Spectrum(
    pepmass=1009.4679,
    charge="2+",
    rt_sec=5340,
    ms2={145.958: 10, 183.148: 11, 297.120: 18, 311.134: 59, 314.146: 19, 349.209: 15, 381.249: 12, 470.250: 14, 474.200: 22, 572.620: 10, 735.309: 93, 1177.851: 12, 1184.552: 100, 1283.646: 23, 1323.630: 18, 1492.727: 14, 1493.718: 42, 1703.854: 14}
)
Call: [Gln->pyro-Glu]-QAQYNFVGASEQLESAHR (strong)
Mods: cyclisation to pyroglutamate on the N-terminus | Elemental formula: C87H128N26O30 | Calculated mass: 2016.9290 Da | Precursor error: -3.8 ppm
Assigned peaks:
b3	311.134
y4	470.250
b4	474.200
b6	735.309
y11	1184.552
y12	1283.646

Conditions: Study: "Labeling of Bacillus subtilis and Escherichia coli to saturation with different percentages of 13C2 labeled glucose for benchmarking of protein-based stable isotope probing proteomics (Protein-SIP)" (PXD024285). Species in the dataset: Escherichia coli and Bacillus subtilis subsp. subtilis 6051-HGW. Sample details: strain: K12; material: cells; medium: M9 minimal medium with glucose; treatment: glucose-2-13C labeling; dose: 0% 13C2 glucose (natural abundance). For digestion, trypsin was used. Instrument: Q Exactive Plus (fragmentation by HCD).